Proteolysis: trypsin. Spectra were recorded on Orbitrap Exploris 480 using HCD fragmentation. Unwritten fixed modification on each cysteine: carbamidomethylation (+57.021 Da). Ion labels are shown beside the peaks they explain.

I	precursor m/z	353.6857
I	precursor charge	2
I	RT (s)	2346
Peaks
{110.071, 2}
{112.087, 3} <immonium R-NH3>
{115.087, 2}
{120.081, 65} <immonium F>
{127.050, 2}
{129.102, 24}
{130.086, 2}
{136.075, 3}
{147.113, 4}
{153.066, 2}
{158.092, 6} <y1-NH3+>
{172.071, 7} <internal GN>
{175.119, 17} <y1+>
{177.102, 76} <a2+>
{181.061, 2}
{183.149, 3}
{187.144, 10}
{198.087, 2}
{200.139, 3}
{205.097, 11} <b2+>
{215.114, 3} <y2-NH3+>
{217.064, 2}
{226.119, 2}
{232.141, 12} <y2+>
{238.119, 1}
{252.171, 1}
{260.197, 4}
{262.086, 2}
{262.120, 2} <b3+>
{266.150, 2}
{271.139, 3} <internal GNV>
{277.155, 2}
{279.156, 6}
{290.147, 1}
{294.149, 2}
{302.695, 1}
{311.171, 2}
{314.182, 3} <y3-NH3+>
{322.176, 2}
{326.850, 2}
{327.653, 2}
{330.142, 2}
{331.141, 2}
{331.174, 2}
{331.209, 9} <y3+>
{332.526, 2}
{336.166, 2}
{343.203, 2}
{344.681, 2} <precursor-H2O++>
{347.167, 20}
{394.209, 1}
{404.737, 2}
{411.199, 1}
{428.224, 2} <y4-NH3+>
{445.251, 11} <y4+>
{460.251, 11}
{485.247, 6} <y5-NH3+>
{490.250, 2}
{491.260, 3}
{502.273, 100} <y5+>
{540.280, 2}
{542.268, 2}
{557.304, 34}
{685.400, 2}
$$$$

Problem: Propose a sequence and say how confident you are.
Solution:
1. GFGNVGR (prob. 98%)

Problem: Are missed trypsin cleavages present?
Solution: No missed sites.